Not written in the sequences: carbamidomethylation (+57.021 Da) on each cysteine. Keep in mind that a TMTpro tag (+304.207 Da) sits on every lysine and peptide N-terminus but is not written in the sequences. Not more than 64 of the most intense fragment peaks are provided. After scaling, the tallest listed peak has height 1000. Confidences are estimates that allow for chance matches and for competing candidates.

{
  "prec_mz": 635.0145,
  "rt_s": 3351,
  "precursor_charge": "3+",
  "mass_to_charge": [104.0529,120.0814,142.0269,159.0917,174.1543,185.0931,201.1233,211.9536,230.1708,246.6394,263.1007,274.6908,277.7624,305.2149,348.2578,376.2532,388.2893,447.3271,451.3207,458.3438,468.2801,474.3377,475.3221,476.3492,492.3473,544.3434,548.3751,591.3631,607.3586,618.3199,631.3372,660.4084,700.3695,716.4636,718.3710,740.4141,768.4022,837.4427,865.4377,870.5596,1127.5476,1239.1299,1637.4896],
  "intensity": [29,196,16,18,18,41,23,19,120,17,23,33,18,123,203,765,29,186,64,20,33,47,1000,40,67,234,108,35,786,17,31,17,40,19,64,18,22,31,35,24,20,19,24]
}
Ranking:
  YYSFFDLDPK (prob. 90%)
Precursor error: +8.2 ppm; Explained intensity: 17%; Cleavages seen: 7 of 9; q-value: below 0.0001; Protein: Fermitin family homolog 3 (Fermt3, Q8K1B8); Precursor neutral mass: 1902.022 Da
Fragment ions: 120.0814 -> immonium F, 274.6908 -> y2++, 305.2149 -> cleaved tag, 451.3207 -> y1, 468.2801 -> b1, 548.3751 -> y2, 631.3372 -> b2, 700.3695 -> b3-H2O, 718.3710 -> b3, 837.4427 -> a4, 865.4377 -> b4, 1127.5476 -> b6

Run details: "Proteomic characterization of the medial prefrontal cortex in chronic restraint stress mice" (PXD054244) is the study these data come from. The specimen is from Mus musculus. Experimental condition: material: medial prefrontal cortex. Digestion was done with trypsin. Measurements were performed with Orbitrap Fusion Lumos as the instrument.